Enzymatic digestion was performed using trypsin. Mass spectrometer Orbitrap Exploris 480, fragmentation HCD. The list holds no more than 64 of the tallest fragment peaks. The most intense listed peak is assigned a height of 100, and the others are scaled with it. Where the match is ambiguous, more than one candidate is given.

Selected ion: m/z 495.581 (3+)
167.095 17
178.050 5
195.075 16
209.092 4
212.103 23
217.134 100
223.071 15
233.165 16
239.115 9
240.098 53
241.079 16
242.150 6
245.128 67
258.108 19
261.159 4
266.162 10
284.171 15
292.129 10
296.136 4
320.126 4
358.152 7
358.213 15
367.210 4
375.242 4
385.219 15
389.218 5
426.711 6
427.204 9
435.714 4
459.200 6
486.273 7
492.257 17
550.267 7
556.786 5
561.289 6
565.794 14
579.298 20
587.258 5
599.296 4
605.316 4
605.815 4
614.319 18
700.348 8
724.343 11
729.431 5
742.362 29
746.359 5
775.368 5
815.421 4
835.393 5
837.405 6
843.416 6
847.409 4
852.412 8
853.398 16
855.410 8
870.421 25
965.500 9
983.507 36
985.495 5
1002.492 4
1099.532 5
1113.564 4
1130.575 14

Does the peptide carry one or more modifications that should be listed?
Yes, record carbamidomethylation on H8.

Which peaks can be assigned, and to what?
284.171 [y2], 385.219 [y3], 579.298 [y4], 742.362 [y5], 870.421 [y6], 435.714 [y6++], 983.507 [y7], 492.257 [y7++], 1130.575 [y8], 565.794 [y8++], 614.319 [y9++], 258.108 [b2], 266.162 [y2-H2O], 367.210 [y3-H2O], 561.289 [y4-H2O], 852.412 [y6-H2O], 853.398 [y6-NH3], 426.711 [y6-H2O++], 427.204 [y6-NH3++], 965.500 [y7-H2O], 556.786 [y8-H2O++], 605.316 [y9-H2O++], 240.098 [b2-H2O], 241.079 [b2-NH3], 217.134 [int PF-CO], 233.165 [int FL-CO], 239.115 [int TH], 242.150 [int LQ], 245.128 [int PF], 261.159 [int FL], 292.129 [int QY], 296.136 [int H[Carbamidomethyl]T], 358.152 [int YH[Carbamidomethyl]], 358.213 [int PFL], 389.218 [int FLQ], 459.200 [int YH[Carbamidomethyl]T], 486.273 [int QPFL], 587.258 [int QYH[Carbamidomethyl]T], 599.296 [int LQYH[Carbamidomethyl]], 843.416 [int PFLQYH[Carbamidomethyl]], 605.815 [y9-H2O++ isotope]

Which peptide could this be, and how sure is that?
EQPFLQYH[Carbamidomethyl]THK 90%